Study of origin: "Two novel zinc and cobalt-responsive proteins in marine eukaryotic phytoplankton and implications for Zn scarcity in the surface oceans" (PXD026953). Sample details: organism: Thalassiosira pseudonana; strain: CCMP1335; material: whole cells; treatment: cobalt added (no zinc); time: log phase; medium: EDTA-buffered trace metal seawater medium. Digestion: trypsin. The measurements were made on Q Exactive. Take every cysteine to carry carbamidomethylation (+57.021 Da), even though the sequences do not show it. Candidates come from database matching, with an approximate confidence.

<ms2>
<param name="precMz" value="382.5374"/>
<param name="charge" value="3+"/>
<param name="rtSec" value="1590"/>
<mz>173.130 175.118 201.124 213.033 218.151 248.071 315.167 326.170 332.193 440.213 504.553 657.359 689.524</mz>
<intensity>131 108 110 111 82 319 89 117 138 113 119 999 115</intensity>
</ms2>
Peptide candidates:
1. LSCKPLDNAK [90%]
Modifications: only the fixed ones
Backbone bonds with an ion: 4 of 9
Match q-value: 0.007
Protein: Heat shock protein belonging to the HSP70 family (HSP70_1, B8BQL0)
Protein positions: 271-280
Observed mass: 1144.590 Da
Identified fragments:
173.130: a(2)
201.124: b(2)
218.151: y(2)
248.071: internal SC
315.167: y(3)-NH3
326.170: internal PLD
332.193: y(3)
440.213: internal PLDN
657.359: y(6)